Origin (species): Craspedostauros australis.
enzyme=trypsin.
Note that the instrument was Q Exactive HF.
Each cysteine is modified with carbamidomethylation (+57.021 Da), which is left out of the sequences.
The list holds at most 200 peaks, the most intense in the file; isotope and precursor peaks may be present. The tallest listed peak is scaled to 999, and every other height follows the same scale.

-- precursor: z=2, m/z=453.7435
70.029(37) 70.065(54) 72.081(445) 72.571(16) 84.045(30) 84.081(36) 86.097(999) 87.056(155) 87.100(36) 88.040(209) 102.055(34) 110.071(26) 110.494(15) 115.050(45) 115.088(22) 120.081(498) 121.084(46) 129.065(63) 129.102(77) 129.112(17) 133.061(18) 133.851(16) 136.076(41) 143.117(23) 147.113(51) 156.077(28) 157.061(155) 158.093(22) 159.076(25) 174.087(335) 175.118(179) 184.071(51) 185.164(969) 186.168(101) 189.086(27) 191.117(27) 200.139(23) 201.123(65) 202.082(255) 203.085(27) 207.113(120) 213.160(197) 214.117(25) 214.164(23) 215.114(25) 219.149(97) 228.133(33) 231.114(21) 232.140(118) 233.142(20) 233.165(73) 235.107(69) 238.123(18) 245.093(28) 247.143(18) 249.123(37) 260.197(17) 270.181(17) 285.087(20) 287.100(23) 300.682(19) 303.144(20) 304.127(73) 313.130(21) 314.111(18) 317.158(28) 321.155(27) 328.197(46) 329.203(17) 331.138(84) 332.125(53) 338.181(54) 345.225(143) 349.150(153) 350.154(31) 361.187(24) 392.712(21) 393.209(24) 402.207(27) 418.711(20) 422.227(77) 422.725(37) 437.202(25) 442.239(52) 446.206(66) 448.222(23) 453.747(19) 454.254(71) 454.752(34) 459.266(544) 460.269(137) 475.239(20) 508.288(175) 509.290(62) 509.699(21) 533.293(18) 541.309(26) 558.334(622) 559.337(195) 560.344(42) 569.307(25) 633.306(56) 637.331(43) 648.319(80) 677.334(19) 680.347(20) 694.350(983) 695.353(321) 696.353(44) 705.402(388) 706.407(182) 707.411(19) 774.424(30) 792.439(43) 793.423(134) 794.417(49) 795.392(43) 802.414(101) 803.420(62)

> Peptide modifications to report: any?
No, none to report.

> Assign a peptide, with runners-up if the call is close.
NSFVNIGR (0.99)

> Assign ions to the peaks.
175.118 y(1)+, 232.140 y(2)+, 345.225 y(3)+, 459.266 y(4)+, 558.334 y(5)+, 705.402 y(6)+, 792.439 y(7)+, 202.082 b(2)+, 349.150 b(3)+, 448.222 b(4)+, 158.093 y(1)-NH3+, 215.114 y(2)-NH3+, 328.197 y(3)-NH3+, 442.239 y(4)-NH3+, 541.309 y(5)-NH3+, 774.424 y(7)-H2O+, 184.071 b(2)-H2O+, 331.138 b(3)-H2O+, 332.125 b(3)-NH3+, 87.056 a(1)+, 174.087 a(2)+, 321.155 a(3)+, 200.139 int NI-CO, 207.113 int SF-CO, 214.117 int VN, 219.149 int FV-CO, 228.133 int NI, 235.107 int SF, 247.143 int FV, 361.187 int FVN, 72.081 imm V, 86.097 imm L/I, 120.081 imm F, 129.112 imm R, 87.100 imm L/I isotope, 121.084 imm F isotope, 203.085 b(2)+ isotope, 233.142 y(2)+ isotope, 329.203 y(3)-NH3+ isotope, 350.154 b(3)+ isotope, 460.269 y(4)+ isotope, 559.337 y(5)+ isotope, 560.344 y(5)+ 2nd isotope, 706.407 y(6)+ isotope, 707.411 y(6)+ 2nd isotope